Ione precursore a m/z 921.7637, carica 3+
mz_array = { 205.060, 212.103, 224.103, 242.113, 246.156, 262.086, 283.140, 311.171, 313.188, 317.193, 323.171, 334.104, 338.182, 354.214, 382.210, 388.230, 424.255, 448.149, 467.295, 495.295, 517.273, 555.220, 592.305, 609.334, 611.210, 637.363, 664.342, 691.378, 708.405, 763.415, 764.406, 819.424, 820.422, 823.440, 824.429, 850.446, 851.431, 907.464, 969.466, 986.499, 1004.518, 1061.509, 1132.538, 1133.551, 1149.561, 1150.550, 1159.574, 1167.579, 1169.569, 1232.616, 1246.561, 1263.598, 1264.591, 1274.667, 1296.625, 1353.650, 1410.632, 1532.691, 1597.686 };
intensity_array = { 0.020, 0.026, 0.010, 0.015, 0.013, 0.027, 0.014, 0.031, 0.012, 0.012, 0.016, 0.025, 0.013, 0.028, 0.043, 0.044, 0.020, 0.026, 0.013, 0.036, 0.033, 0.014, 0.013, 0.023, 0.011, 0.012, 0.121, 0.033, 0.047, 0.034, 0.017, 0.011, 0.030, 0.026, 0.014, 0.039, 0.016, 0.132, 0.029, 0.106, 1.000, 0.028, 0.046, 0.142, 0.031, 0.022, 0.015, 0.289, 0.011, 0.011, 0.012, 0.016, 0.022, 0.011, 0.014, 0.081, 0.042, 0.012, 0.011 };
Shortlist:
  APNVLNVDYYNM[Oxidation]GEYPGSVFEAAAR (99%)
Formula: C123H179N31O40S
Calculated monoisotopic mass: 2762.2646 Da
Matched intensity: 87%
Bond coverage: 21 of 24
Taxon: Sordaria macrospora
Observed mass: 2762.269 Da
Residues the ladder does not order: A1-N3, A24-R25
Peak identities:
212.103  internal PN
224.103  internal PGS-H2O
242.113  internal PGS
246.156  y2
262.086  internal NM[Oxidation]
283.140  b3
311.171  internal PNV
317.193  y3
334.104  internal M[Oxidation]GE
354.214  a4
382.210  b4
388.230  y4
424.255  internal PNVL
448.149  internal NM[Oxidation]GE
467.295  a5
495.295  b5
517.273  y5
592.305  b6-NH3
609.334  b6
637.363  internal PNVLNV
664.342  y6
691.378  b7-NH3
708.405  b7
763.415  y7
823.440  b8
850.446  y8
907.464  y9
969.466  b9-NH3
986.499  b9
1004.518  y10
1132.538  b10-NH3
1149.561  b10
1150.550  y11-NH3
1167.579  y11
1246.561  b11-NH3
1263.598  b11
1264.591  b11 13C
1296.625  y12
1353.650  y13
1410.632  b12
1597.686  y15-NH3

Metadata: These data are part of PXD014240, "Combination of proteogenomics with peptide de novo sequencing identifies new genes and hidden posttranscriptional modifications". The sample derives from Sordaria macrospora. Proteolysis was carried out with trypsin.